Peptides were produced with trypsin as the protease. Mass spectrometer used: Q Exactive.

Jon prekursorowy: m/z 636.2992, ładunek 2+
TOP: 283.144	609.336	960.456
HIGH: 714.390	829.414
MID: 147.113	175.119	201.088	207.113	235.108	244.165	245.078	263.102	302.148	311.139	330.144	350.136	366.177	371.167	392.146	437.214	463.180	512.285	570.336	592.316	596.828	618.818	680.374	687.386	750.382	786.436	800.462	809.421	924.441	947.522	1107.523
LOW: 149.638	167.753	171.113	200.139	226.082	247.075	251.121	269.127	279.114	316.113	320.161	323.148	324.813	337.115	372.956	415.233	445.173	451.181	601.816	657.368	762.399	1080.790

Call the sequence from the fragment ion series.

From precursor m/z 636.2992 and charge 2+, the neutral mass comes to 1270.584 Da.

Take water plus a proton (19.018) as the start and read the y series from the C-terminus:
y1 147.113: +128.095 = K
y2 244.165: +97.052 = P
y4 415.233: +171.068 = a gap that may be G + N (this step gives no order)
y5 512.285: +97.052 = P
y6 609.336: +97.051 = P
y7 680.374: +71.038 = A
y8 809.421: +129.047 = E
y9 924.441: +115.020 = D
End of the y ladder to MH+: 347.15 = unidentified residues

Beginning at a proton (1.007), read the b ions from the N-terminus:
b2 201.088: +200.081 = a gap that may be A + E, or C + P (this step gives no order)
b4 463.180: +262.092 = a gap that may be D + F, or M + M (this step gives no order)

Joining the ladders at b 201.088 and y 924.441: 147.07 = F

The steps fix {200.081}FDEAPP{171.068}PK, where a mass stands for residues that they leave open.

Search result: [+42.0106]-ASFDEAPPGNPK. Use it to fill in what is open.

Gap 200.081 -> [+42.0106]-AS (200.080)
Gap 171.068 -> GN (171.064)
The peptide's calculated mass is 1270.583 Da.

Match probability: 0.99
Assigned peaks: {"609.34": "y6", "350.14": "int. SFD", "680.37": "y7", "366.18": "int. PPGN", "924.44": "y9", "512.29": "y5", "244.17": "y2", "201.09": "b2", "392.15": "int. FDE", "330.14": "b3-H2O", "147.11": "y1", "463.18": "b4", "809.42": "y8", "592.32": "y6-NH3", "445.17": "b4-H2O", "316.11": "int. DEA", "320.16": "a3", "415.23": "y4", "269.13": "int. PGN"}